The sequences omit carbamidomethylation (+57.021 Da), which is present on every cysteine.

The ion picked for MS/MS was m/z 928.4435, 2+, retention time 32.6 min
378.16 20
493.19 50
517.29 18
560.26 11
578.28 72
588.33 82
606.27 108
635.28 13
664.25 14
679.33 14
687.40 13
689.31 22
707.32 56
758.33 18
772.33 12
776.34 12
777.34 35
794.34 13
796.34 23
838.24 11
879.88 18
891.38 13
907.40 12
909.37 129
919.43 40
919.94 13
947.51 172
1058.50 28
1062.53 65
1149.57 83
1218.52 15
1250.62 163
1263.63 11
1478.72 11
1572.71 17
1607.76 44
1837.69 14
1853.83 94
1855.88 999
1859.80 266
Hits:
1. TFEDITSDPYVAEQLK (confidence 99%)
Formula: C83H126N18O30
Calculated mass: 1854.8887 Da
Precursor mass error: -8.8 ppm
Protein match: Heme peroxidase (PDIGIT_LOCUS1311, A0A9W4U2M6)
Protein positions: 537-552
Species: Periconia digitata
Precursor neutral mass: 1854.872 Da
Residues the ladder does not order: T1-F2, P9-Y10, E13-K16
Ion assignments: 517.29 [y(4)] | 588.33 [y(5)] | 687.40 [y(6)] | 947.51 [y(8)] | 1062.53 [y(9)] | 1149.57 [y(10)] | 1250.62 [y(11)] | 1478.72 [y(13)] | 1607.76 [y(14)] | 378.16 [b(3)] | 493.19 [b(4)] | 606.27 [b(5)] | 707.32 [b(6)] | 794.34 [b(7)] | 909.37 [b(8)] | 689.31 [b(6)-H2O] | 776.34 [b(7)-H2O] | 919.43 [precursor-H2O²⁺] | 919.94 [precursor-NH3²⁺] | 1855.88 [precursor]

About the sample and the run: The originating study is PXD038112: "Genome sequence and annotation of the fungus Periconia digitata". The sample under study is from Periconia digitata. Sample details: strain: Y3 (CNCM I-4278); material: mycelium. The peptides come from proteins digested with trypsin. The instrument used was timsTOF Pro.